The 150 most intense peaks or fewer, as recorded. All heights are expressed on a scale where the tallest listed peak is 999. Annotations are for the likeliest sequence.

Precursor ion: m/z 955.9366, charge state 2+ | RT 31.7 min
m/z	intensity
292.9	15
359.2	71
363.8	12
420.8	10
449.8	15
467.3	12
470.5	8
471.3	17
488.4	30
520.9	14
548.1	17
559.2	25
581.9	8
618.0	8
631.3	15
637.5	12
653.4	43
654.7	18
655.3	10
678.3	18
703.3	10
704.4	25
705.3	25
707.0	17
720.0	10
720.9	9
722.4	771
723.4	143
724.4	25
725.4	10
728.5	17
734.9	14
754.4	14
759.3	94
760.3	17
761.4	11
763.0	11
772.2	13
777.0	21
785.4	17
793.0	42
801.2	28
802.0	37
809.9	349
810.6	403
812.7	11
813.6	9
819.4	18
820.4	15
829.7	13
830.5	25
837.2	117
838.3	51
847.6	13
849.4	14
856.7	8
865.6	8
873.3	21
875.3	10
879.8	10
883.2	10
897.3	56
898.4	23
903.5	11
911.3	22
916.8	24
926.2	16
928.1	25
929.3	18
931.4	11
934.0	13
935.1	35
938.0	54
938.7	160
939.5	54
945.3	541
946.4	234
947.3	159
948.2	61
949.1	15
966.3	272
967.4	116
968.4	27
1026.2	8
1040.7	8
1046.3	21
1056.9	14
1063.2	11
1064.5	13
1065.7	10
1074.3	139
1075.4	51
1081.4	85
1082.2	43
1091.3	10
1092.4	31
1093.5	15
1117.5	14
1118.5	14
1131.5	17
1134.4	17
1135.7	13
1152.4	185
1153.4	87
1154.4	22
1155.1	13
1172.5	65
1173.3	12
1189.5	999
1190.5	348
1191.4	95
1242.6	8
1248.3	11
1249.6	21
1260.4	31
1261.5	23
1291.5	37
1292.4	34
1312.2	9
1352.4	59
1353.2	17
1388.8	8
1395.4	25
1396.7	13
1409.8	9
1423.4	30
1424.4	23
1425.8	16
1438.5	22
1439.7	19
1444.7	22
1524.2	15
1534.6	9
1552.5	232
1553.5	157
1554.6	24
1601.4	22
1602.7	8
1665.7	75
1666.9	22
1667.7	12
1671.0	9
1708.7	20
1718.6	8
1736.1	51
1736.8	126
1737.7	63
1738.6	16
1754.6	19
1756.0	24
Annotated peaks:
359.2  y3 +IAR
559.2  y5 +AE
722.4  y6 +Y
837.2  y7 +D
966.3  y8 +E
1081.4  y9 +D
1152.4  y10 +A
809.9  y13++ +YFR
759.3  b5
945.3  b7 +AD
1074.3  b8 +E
1189.5  b9 +D
1352.4  b10 +Y
1423.4  b11 +A
1552.5  b12 +E
1665.7  b13 +I
1736.8  b14 +A
705.3  y6-NH3
1291.5  y11-NH3
1438.5  y12-NH3
1172.5  b9-NH3
1046.3  a8
723.4  y6 iso1
760.3  b5 iso1
838.3  y7 iso1
946.4  b7 iso1
967.4  y8 iso1
1075.4  b8 iso1
1082.2  y9 iso1
1153.4  y10 iso1
1173.3  b9-NH3 iso1
1190.5  b9 iso1
1292.4  y11-NH3 iso1
1424.4  b11 iso1
1553.5  b12 iso1
1737.7  b14 iso1
Interpretation: YEYFRADEDYAEIAR
Match confidence: almost certain, 99%
Not ruled out: n/a
Matched intensity: 67%
Cleavages seen: 11 of 14
Protein: Aldehyde-alcohol dehydrogenase (C8U37_1337, A0A2T5I843)
Taxon: Trichococcus patagoniensis
Precursor neutral mass: 1909.859 Da
Residues the ladder does not order: Y1-E2, Y3-R5

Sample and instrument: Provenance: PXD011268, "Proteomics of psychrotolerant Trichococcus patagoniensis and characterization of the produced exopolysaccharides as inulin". Derived from Trichococcus patagoniensis. Sample conditions: strain: DSM 18806T; material: cells; treatment: growth at 30 °C; extract: French press lysate, in-gel tryptic digest; fraction: gel slice b. The peptides come from proteins digested with trypsin. Measured on LTQ Orbitrap (CID). Fragment masses are of low resolution, good to about 0.5 m/z.